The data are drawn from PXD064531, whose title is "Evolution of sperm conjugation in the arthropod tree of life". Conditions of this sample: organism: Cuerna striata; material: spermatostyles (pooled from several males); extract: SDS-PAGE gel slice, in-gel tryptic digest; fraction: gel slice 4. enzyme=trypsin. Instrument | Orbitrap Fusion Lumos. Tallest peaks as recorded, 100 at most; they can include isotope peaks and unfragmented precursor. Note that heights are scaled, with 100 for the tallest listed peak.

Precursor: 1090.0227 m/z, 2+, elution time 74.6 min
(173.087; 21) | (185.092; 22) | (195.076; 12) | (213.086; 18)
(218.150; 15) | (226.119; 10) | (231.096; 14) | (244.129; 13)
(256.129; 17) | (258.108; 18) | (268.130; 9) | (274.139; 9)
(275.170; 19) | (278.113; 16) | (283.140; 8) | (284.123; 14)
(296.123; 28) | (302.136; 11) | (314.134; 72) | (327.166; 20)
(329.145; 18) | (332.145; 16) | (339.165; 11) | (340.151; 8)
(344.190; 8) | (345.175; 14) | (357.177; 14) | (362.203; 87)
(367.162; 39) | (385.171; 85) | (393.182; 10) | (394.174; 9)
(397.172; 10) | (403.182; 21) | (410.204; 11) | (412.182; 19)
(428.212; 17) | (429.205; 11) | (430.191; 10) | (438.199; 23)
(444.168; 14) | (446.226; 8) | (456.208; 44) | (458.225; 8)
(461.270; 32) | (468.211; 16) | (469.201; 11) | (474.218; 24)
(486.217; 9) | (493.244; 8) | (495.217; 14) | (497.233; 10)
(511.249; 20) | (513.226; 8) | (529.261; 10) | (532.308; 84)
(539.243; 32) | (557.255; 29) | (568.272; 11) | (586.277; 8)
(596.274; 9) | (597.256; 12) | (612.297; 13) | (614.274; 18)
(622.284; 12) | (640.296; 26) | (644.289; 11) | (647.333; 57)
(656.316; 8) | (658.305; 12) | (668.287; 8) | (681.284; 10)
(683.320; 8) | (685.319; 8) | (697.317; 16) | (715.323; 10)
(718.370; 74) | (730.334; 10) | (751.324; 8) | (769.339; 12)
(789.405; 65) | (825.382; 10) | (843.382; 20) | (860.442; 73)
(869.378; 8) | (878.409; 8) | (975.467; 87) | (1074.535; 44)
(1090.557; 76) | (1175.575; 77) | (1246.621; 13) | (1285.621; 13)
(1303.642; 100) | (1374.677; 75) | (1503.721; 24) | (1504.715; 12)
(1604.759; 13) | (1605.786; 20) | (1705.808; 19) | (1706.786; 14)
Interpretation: ETTAATTEAGATVDAAADAVSGAK 99%
Chemical formula: C88H147N25O39
Precursor error: +0.9 ppm
Share of listed intensity explained: 64%
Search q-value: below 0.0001
Order not fixed by the main ion series: E1-T2, A23-K24
Marked peaks: 213.086 b2-H2O, 218.150 y2, 226.119 internal TAA-H2O, 231.096 b2, 244.129 internal TAA, 256.129 internal TTA-H2O, 258.108 internal EAG, 274.139 internal TTA, 275.170 y3, 284.123 internal TEA-H2O, 302.136 internal TEA, 314.134 b3-H2O, 329.145 internal EAGA, 332.145 b3, 344.190 y4-H2O, 345.175 y4-NH3, 357.177 internal VDAA, 362.203 y4, 385.171 b4-H2O, 403.182 b4, 446.226 a5, 456.208 b5-H2O, 461.270 y5, 474.218 b5, 529.261 y12-NH3++, 532.308 y6, 557.255 b6-H2O, 647.333 y7, 658.305 b7-H2O, 718.370 y8, 789.405 y9, 860.442 y10, 975.467 y11, 1074.535 y12, 1175.575 y13, 1246.621 y14, 1285.621 y15-H2O, 1303.642 y15, 1374.677 y16, 1503.721 y17, 1504.715 y17 13C, 1604.759 y18, 1705.808 y19